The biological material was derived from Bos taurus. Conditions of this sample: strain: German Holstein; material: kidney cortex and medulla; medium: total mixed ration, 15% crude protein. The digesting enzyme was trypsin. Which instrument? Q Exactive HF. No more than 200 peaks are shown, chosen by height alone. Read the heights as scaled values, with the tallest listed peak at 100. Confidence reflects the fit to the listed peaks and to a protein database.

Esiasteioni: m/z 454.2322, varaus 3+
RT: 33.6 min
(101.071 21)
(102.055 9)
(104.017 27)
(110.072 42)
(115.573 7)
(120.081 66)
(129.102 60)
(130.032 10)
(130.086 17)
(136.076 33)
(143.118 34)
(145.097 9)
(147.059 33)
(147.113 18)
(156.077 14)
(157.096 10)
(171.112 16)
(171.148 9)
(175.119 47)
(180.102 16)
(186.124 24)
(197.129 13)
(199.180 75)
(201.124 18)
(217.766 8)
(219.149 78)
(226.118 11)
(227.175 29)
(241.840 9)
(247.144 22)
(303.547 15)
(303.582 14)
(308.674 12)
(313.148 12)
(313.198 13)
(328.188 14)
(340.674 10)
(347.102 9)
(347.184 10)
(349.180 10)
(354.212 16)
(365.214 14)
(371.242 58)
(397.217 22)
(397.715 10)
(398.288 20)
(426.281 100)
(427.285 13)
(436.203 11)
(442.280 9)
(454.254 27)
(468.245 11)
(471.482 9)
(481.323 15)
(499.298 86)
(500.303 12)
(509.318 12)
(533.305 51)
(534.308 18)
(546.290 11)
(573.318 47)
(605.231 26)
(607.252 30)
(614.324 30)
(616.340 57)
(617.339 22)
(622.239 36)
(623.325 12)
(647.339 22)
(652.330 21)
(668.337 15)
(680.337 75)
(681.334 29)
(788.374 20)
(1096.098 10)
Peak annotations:
mz,ion
175.119,y1 +R
371.242,y3 +PV
186.124,y3++
442.280,y4 +A
499.298,y5 +G
614.324,y6 +D
788.374,y7 +C(pam)
313.198,b3 +RVG
426.281,b4 +L
573.318,b5 +M(ox)
354.212,y3-NH3
120.081,b2-NH3++
509.318,b5-CH4SO
398.288,a4
226.118,int GAP
347.102,int C(pam)DG
427.285,b4 13C
500.303,y5 13C
Suggested sequence: RVGLM(ox)C(pam)DGAPVR
Match confidence: 0.99
Chemical formula: C55H97N19O17S2; Precursor error: -0.3 ppm; Share of listed intensity explained: 31%; Protein's organism: Bos taurus; Order taken from the database: R1-G3, P10-V11